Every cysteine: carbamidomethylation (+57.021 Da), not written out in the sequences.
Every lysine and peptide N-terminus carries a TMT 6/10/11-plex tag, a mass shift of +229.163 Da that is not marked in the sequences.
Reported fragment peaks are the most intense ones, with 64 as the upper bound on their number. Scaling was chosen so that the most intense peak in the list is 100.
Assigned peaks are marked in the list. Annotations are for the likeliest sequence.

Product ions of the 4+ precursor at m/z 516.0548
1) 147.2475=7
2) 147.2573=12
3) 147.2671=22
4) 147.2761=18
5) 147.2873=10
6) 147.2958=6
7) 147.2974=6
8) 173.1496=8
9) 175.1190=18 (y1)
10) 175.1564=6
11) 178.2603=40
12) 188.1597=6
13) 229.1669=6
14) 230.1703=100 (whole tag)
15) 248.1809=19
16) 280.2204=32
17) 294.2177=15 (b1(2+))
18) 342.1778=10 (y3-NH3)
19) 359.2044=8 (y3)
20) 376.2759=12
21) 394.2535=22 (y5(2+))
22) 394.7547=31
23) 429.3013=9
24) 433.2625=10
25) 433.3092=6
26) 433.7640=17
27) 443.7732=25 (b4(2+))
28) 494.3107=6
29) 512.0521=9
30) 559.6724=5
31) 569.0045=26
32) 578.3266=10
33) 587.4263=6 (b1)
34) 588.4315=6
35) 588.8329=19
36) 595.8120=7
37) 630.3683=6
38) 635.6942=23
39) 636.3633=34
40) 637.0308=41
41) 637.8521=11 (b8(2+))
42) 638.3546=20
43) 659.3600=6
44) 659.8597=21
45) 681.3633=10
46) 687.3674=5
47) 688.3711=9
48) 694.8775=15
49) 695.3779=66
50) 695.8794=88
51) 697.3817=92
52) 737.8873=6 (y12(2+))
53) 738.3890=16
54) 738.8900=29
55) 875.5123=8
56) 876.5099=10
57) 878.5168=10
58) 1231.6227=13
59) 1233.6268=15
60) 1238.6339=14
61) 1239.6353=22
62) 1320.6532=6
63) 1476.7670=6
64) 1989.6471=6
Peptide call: KPSDVSSDAKPSR
Posterior probability: 0.90
Formula: C80[13C]12H156N21[15N]3O28
Matched intensity: 19%
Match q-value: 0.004
Precursor neutral mass: 2060.190 Da
Stretches of unproven order: P2-D4, V5-D8, A9-K10, P11-S12

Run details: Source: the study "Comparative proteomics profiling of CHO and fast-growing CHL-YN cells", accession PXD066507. Material from Cricetulus griseus was analysed. Sample conditions: tmt channels: CHO-K1-IgG cells, CHL-YN-IgG cells, lung tissue (triplicates); fraction: 12. Cleavage enzyme: trypsin. The mass spectrometer used was Orbitrap Fusion Lumos, with HCD as the fragmentation method.